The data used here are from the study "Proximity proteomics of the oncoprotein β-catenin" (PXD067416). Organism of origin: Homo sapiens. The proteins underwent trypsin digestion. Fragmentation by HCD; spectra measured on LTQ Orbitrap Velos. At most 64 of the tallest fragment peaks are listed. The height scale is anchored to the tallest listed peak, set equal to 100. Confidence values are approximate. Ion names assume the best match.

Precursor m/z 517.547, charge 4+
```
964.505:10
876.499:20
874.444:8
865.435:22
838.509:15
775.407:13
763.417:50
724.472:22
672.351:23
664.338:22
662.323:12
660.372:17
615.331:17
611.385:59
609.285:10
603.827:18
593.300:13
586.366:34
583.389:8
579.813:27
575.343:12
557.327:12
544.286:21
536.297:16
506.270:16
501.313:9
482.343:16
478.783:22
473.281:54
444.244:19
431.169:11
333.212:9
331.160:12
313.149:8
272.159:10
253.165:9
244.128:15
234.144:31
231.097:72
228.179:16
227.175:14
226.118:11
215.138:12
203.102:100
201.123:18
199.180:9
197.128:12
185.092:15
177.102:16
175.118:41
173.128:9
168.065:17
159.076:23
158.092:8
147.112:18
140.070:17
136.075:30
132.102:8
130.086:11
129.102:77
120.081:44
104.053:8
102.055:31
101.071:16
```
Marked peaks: imm Q = 101.071, imm E = 102.055, y1-NH3 = 158.092, y1 = 175.118, b2-NH3 = 253.165, y8²⁺ = 478.783, b4 = 482.343, y4 = 501.313, y9²⁺ = 536.297, y10²⁺ = 579.813, a5 = 583.389, b5 = 611.385, y11²⁺ = 615.331, y12²⁺ = 672.351, b6 = 724.472, b7 = 838.509
Top candidate: LRVLELNASDERGIQVVR
Conf.: 0.99
Formula: C88H155N29O28; Theoretical neutral mass: 2066.1596 Da; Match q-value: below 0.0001; Neutral mass: 2066.159 Da